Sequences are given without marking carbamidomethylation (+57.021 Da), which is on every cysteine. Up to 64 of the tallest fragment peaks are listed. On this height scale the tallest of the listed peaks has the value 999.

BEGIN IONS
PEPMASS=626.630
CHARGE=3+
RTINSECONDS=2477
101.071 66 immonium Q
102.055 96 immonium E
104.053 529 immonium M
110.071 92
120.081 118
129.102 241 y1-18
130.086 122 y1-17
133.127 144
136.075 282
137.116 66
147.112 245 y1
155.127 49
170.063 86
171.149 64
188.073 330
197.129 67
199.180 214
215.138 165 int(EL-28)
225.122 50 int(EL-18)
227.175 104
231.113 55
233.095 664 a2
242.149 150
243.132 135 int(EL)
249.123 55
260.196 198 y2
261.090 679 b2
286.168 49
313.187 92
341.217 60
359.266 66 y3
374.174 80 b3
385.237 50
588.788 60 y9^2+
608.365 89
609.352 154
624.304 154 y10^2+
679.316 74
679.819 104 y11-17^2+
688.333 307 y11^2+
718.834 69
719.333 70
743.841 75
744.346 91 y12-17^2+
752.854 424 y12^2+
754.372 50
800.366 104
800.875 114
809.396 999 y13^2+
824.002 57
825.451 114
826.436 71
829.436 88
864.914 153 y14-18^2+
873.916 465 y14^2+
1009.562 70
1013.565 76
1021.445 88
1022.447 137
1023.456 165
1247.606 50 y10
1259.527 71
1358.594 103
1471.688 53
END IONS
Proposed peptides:
1) MELEQANERECEVLK (very high, 99%)
Molecular formula: C76H128N22O29S2
Bonds covered: 9 of 14
Protein match: Chromodomain Y-like protein (CDYL, Q9Y232)
Protein positions: 561-575
Organism: Homo sapiens
Observed mass: 1876.868 Da
Residues whose order the peaks leave open: N7-E12

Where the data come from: The sample was sourced from Homo sapiens. Recorded for this sample: extract: whole proteome; method: triplex SILAC (light/medium/heavy), basic reversed-phase fractionation, Q Exactive; silac mix: light lenalidomide 1 uM, medium lenalidomide 10 uM, heavy DMSO; fraction: 09. Cleaved with trypsin. The method of fragmentation was HCD.